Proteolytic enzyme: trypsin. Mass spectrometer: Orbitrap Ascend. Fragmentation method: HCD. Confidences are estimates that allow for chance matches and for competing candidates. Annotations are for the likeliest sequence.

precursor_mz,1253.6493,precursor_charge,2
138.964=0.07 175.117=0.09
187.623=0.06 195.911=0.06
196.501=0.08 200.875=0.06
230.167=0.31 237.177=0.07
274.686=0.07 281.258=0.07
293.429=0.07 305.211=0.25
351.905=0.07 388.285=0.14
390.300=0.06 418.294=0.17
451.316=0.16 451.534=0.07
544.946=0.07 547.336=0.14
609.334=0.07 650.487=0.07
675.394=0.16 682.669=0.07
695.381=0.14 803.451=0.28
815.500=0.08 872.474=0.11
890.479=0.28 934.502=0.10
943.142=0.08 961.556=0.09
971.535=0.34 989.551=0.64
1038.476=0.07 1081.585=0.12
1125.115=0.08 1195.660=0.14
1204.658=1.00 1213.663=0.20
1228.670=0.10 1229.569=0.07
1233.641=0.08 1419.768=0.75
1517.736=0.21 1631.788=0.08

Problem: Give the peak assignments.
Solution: {"695.38": "y3 +K(tmtpro)ED", "1517.74": "y11", "418.29": "b1 +(tmtpro)-L", "547.34": "b2 +E", "675.39": "b3 +Q", "803.45": "b4 +Q", "890.48": "b5 +S", "989.55": "b6 +V", "1228.67": "b9 +PAA", "934.50": "y6-H3PO4", "1081.59": "y7-H3PO4", "1419.77": "y11-H3PO4", "872.47": "b5-H2O", "971.54": "b6-H2O", "390.30": "a1", "961.56": "a6", "1204.66": "precursor-H3PO4++", "305.21": "whole tag"}

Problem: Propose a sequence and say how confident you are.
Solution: (tmtpro)-LEQQSVPAAVFGS(ph)LK(tmtpro)ED
Estimated confidence: high, 99%
Lower-ranked matches: none

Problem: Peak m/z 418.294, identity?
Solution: Ion: b1. m/z: 418.294. Corresponds to the first residue (L), charge 1+.

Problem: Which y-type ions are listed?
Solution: y3 and y11.

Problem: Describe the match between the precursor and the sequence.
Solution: The calculated m/z equals 1253.6579; accordingly, the error equals -6.9 ppm.

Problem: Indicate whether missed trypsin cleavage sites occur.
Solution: Yes; the enzyme missed 1, after K15.